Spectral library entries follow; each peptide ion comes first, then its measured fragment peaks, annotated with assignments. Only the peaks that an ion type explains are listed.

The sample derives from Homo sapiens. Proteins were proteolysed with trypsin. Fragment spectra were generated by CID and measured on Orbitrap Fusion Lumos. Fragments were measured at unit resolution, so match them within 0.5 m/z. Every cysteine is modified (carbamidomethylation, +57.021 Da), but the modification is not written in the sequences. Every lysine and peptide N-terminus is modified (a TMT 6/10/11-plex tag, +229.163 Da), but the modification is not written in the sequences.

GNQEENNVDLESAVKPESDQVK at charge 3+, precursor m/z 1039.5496
• 376.27[26] = y1
• 557.87[15] = b8++
• 586.39[17] = y3-NH3
• 603.40[69] = y3
• 658.28[18] = b4
• 694.93[31] = y8++
• 744.40[20] = y9++
• 787.34[22] = b5
• 805.44[32] = y5
• 823.58[42] = y11++
• 901.35[12] = b6
• 944.62[79] = y13++
• 1002.18[19] = y14++
• 1013.54[13] = y7-H2O
• 1015.41[23] = b7
• 1031.55[69] = y7
• 1043.46[19] = b15++
• 1114.44[24] = b8
• 1156.68[22] = b17++
• 1165.69[16] = y17++
• 1229.55[100] = b9
• 1230.45[31] = b9 isotope
• 1257.51[71] = b19++
• 1321.77[22] = b20++
• 1342.59[13] = b10
• 1370.99[29] = b21++
• 1388.78[35] = y8
• 1487.75[13] = y9
• 1558.69[14] = b12
• 1728.67[31] = b14
• 1729.79[12] = b14 isotope
Match confidence: 99%